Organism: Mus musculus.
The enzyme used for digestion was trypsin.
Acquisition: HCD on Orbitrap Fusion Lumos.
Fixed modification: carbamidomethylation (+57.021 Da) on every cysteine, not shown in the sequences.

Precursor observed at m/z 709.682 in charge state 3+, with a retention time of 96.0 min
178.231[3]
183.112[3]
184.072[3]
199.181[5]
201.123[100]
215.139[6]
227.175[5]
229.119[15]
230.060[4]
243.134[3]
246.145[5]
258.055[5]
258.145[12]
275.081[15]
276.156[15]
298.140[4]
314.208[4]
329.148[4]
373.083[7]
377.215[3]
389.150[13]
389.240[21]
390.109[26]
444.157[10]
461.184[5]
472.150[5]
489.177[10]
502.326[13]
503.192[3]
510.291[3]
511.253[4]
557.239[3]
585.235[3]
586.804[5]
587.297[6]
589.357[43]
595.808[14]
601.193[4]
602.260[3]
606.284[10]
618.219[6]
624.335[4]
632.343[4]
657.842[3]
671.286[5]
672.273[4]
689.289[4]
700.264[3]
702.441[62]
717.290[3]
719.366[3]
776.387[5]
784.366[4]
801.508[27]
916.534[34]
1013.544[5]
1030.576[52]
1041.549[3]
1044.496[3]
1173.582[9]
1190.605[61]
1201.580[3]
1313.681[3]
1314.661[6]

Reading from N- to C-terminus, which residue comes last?
Lysine, symbol K.

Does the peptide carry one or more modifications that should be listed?
Yes, it has phosphorylation on T2.

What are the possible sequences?
ET[+79.9663]ELRDICNDVLSLLEK
Conf.: highly likely

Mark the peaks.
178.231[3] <unassigned>
183.112[3] <int LS-H2O>
184.072[3] <unassigned>
199.181[5] <int LL-CO>
201.123[100] <int LS>
215.139[6] <int EL-CO>
227.175[5] <int LL>
229.119[15] <int DI>
230.060[4] <unassigned>
243.134[3] <int EL>
246.145[5] <unassigned>
258.055[5] <unassigned>
258.145[12] <y2-H2O>
275.081[15] <int CN>
276.156[15] <y2>
298.140[4] <unassigned>
314.208[4] <int LSL>
329.148[4] <int NDV>
373.083[7] <unassigned>
377.215[3] <unassigned>
389.150[13] <int DIC>
389.240[21] <y3>
390.109[26] <int CND>
444.157[10] <unassigned>
461.184[5] <unassigned>
472.150[5] <unassigned>
489.177[10] <int CNDV>
502.326[13] <y4>
503.192[3] <int DICN>
510.291[3] <unassigned>
511.253[4] <unassigned>
557.239[3] <unassigned>
585.235[3] <unassigned>
586.804[5] <y10-H2O^2+>
587.297[6] <y10-NH3^2+>
589.357[43] <y5>
595.808[14] <y10^2+>
601.193[4] <unassigned>
602.260[3] <unassigned>
606.284[10] <unassigned>
618.219[6] <unassigned>
624.335[4] <unassigned>
632.343[4] <unassigned>
657.842[3] <unassigned>
671.286[5] <unassigned>
672.273[4] <unassigned>
689.289[4] <unassigned>
700.264[3] <unassigned>
702.441[62] <y6>
717.290[3] <unassigned>
719.366[3] <unassigned>
776.387[5] <unassigned>
784.366[4] <unassigned>
801.508[27] <y7>
916.534[34] <y8>
1013.544[5] <y9-NH3>
1030.576[52] <y9>
1041.549[3] <unassigned>
1044.496[3] <unassigned>
1173.582[9] <y10-NH3>
1190.605[61] <y10>
1201.580[3] <unassigned>
1313.681[3] <unassigned>
1314.661[6] <unassigned>

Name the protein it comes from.
14-3-3 protein zeta/delta (Ywhaz, P63101), residues 87 to 103.